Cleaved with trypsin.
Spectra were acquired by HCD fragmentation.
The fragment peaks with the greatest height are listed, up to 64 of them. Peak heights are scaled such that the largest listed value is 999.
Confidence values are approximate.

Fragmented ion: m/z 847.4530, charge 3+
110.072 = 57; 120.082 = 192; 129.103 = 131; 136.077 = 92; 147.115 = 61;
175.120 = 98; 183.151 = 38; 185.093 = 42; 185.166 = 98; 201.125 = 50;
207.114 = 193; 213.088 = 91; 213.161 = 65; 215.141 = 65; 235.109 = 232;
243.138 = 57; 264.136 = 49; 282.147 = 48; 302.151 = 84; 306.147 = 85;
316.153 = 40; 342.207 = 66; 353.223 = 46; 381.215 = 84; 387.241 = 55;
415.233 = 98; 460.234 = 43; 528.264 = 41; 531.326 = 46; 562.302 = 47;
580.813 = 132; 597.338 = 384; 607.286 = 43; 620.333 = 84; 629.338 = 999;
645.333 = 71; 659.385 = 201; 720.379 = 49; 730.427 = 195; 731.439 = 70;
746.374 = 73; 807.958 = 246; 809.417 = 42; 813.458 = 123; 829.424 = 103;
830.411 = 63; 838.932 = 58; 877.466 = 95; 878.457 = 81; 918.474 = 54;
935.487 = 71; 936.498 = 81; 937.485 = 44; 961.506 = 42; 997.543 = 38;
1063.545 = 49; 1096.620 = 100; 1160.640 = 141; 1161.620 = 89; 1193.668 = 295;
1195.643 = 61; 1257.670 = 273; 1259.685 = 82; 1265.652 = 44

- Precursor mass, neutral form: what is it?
  2539.337 Da, obtained as 3 × (m/z − 1.00728).

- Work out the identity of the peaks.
  y1 +R 175.120
y5 531.326
y7 +GA 659.385
y8 +A 730.427
y9 +M[Oxidation] 877.466
y11 +SV 1063.545
y12^2 +P 580.813
y13 +P 1257.670
y13^2 629.338
b2 +SF 235.109
b3 +A 306.147
b6 +PGF 607.286
b7 +I 720.379
y9-CH4SO 813.458
y12-CH4SO 1096.620
y13-CH4SO 1193.668
y13-CH4SO^2 597.338
y13-H2O^2 620.333
b12-H2O 1265.652
a2 207.114
PS internal 185.093
TL internal 215.141
PPS-H2O internal 264.136
PPS internal 282.147
PGF internal 302.151
PPSV internal 381.215
PGFI internal 415.233
PGFIF internal 562.302
Imm-F 120.082

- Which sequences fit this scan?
  - SFAPGFIFTTTLPPSVM[Oxidation]AGATAAIR, 99%

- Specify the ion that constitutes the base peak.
  m/z 629.338 is identified as y13^2, representing the last 13 residues (PPSVMAGATAAIR), charge 2+.

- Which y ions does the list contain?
  y1, y5, y7, y8, y9, y11, y12 and y13.

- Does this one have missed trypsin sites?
  There are none.

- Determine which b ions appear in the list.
  b2, b3, b6 and b7.